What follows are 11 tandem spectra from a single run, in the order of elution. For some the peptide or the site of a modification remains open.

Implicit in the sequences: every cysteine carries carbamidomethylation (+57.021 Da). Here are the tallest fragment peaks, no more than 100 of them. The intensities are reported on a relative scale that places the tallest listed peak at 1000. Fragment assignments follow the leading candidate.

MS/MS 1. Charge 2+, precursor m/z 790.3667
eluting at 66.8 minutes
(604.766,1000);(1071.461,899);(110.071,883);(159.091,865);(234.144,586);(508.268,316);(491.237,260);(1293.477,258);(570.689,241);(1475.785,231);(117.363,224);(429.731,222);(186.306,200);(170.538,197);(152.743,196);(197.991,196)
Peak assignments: y2 (234.144) | y4 (491.237) | y10 (1071.461) | y11++ (604.766) | b4 (508.268) | immonium H (110.071) | immonium W (159.091)
Proposed sequence: LAWHGSGTYDQESK selected as M+1
Confidence: fairly confident
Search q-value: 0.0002

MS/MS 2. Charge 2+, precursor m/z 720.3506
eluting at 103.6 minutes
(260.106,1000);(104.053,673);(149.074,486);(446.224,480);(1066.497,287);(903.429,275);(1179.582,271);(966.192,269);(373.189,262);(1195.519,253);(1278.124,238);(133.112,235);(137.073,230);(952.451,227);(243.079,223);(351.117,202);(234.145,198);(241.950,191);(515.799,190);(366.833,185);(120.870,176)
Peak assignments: y2 (234.145) | y4 (446.224) | y8 (903.429) | y9 (1066.497) | y10 (1179.582) | b2 (260.106) | b3 (373.189) | b2-NH3 (243.079) | immonium M (104.053)
Proposed sequence: MQLYTEVQPDSK selected as M+1
Confidence: fairly confident
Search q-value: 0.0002 | From protein: phenylalanine--tRNA ligase (LOC112272883, A0A2K1IY99)

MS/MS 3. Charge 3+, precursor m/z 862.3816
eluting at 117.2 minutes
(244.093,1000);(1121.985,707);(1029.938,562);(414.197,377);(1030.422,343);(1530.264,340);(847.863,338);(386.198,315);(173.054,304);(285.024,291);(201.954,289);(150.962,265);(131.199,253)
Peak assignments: y18++ (1029.938) | y20++ (1121.985) | b2 (173.054) | b3 (244.093) | b5 (414.197)
Proposed sequence: N[+0.9840]GAVAIDSQSSDHHGWDFEAQNAK
Confidence: tentative

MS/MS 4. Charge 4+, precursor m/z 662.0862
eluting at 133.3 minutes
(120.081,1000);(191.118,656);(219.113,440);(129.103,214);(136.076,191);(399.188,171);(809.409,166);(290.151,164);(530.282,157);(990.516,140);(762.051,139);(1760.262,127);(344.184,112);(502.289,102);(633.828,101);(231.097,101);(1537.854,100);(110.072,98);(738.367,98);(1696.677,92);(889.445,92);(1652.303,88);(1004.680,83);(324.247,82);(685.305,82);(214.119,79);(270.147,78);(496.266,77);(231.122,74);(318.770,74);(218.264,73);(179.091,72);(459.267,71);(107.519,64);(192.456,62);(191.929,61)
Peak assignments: y8 (889.445) | y9 (990.516) | y11++ (633.828) | y20+++ (738.367) | y21+++ (762.051) | y23+++ (809.409) | b2 (219.113) | b3 (290.151) | y1-H2O (129.103) | a2 (191.118) | int AAA (214.119) | int TE (231.097) | int LTE (344.184) | immonium F (120.081) | immonium Y (136.076)
Proposed sequence: AFAAAADKEEGVAFYLTEDKEVAAK selected as M+1
Confidence: fairly confident
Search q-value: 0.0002 | From protein: Protein disulfide-isomerase (LOC112284935, A9U0W2)

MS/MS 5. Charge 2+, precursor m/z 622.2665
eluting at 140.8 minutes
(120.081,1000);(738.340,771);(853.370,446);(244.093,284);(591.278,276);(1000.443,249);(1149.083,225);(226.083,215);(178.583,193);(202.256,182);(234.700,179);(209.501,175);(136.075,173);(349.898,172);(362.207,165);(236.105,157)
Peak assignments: y5 (591.278) | y6 (738.340) | y7 (853.370) | y8 (1000.443) | b2 (244.093) | b2-H2O (226.083) | immonium F (120.081)
Proposed sequence: ENFDFRPGMM
Confidence: fairly confident
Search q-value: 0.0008

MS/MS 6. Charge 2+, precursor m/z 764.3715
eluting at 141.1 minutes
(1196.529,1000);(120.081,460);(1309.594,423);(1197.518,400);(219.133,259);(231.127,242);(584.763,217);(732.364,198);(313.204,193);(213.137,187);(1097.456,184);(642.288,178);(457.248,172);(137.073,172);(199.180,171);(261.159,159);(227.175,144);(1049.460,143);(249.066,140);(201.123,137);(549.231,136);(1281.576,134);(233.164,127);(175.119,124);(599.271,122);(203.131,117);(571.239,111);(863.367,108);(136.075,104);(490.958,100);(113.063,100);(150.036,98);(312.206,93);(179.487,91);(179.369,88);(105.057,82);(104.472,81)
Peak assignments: y2 (219.133) | y7 (732.364) | b2 (261.159) | b5 (642.288) | b10 (1097.456) | b10++ (549.231) | b11 (1196.529) | b12 (1309.594) | y2-H2O (201.123) | a2 (233.164) | int LL-CO (199.180) | int LL (227.175) | immonium F (120.081)
Proposed sequence: FLEDHPGGDEVLLS
Confidence: fairly confident
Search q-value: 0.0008

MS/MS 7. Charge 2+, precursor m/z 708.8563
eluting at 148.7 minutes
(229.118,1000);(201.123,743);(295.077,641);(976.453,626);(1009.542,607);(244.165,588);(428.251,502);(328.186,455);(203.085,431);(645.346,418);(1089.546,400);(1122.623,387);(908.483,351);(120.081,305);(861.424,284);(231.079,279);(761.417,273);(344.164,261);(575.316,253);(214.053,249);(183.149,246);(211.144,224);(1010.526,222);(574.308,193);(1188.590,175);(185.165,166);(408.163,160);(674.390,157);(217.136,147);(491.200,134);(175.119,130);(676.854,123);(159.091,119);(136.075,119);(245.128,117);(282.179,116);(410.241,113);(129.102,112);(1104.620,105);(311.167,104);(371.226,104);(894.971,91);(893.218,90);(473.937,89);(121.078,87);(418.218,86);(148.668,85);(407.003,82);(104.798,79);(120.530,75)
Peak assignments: y1 (175.119) | y3 (418.218) | y5 (574.308) | y6 (645.346) | y8 (861.424) | y9 (976.453) | y10 (1089.546) | y11 (1188.590) | b2 (229.118) | b3 (328.186) | a2 (201.123) | immonium W (159.091)
Proposed sequence: DIVIDSEAGVWGR
Confidence: confident
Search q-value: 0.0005 | From protein: Alpha/beta hydrolase fold-3 domain-containing protein (LOC112282481, A0A7I4DPU3)

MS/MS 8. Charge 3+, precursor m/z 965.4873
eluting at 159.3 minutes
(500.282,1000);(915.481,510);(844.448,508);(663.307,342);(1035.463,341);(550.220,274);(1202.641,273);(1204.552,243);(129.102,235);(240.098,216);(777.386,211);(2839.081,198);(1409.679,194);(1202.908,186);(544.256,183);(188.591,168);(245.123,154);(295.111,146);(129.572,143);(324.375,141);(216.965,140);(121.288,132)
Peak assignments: y4 (500.282) | y8 (844.448) | y9 (915.481) | y12 (1202.641) | b9 (1035.463) | y1-H2O (129.102) | y26-H2O++ (1409.679)
Proposed sequence: GDFKEEDTILIDSDLTSVAGSSLPQQK selected as M+1
Confidence: tentative

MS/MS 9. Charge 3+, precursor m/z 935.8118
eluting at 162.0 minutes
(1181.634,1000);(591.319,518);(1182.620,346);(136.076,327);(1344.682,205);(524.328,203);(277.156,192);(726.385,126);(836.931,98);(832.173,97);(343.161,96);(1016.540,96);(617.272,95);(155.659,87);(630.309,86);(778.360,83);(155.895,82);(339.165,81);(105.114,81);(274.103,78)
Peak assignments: y4 (524.328) | y6 (726.385) | y11 (1181.634) | y11++ (591.319) | y12 (1344.682) | y16++ (836.931) | b7 (778.360) | int TDG (274.103) | int LY (277.156) | int IGGD (343.161) | immonium Y (136.076)
Proposed sequence: VTDGLYEGIAIGGDVYPGSTLSDHVLR selected as M+1
Confidence: tentative

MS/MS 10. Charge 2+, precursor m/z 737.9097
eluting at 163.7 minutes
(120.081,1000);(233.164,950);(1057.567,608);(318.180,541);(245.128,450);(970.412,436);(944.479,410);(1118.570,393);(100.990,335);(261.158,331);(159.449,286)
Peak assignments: y8 (944.479) | y9 (1057.567) | b2 (261.158) | b3 (318.180) | a2 (233.164) | immonium F (120.081)
Proposed sequence: FLGVLEADINNLR selected as M+1
Confidence: fairly confident
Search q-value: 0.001 | From protein: ACT domain-containing protein (LOC112277534, A0A2K1IDZ6)

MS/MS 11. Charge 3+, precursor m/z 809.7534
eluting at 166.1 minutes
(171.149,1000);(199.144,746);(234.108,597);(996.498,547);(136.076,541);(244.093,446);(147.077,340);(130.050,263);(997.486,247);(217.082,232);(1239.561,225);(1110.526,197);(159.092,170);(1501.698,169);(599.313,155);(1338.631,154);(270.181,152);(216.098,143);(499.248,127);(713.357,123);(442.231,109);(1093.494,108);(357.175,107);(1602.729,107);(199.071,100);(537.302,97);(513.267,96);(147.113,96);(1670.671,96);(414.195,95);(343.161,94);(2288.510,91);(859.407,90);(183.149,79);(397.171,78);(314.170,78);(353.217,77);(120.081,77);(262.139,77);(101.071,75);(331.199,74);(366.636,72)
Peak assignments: y1 (147.113) | y2 (262.139) | y5 (599.313) | y6 (713.357) | y8 (996.498) | y9 (1110.526) | y10 (1239.561) | y11 (1338.631) | y12 (1501.698) | y13 (1602.729) | b2 (199.144) | b3 (314.170) | b4 (442.231) | y9-NH3 (1093.494) | b5-H2O (537.302) | a2 (171.149) | int DQ-CO (216.098) | int DQ (244.093) | int LGV (270.181) | int VDQ (343.161) | int DQL (357.175) | int DQLG (414.195) | immonium Q (101.071) | immonium Y (136.076) | immonium W (159.092)
Proposed sequence: VVDQLGVLTYVENPWNSHLDK selected as M+1
Confidence: confident
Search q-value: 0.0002 | From protein: Jacalin-type lectin domain-containing protein (LOC112287139, A9TBR3)

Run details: The sample material stems from Physcomitrium patens. The study asks how loss of the plastid/mitochondrial glutathione reductase GR1 affects the moss proteome and redox balance. Wild-type background (redox sensor line) and gr1 knockout protonema were metabolically labelled with 15N and mixed, under low light or after 1 h of high light, with one label swap per light condition. The sample: material: protonema; treatment: high light; time: 1 h; mixed genotypes: wild type background (plastid roGFP2 sensor line) and gr1 knockout. Digestion of the proteins employed trypsin. Fragmentation: HCD; instrument: Q Exactive.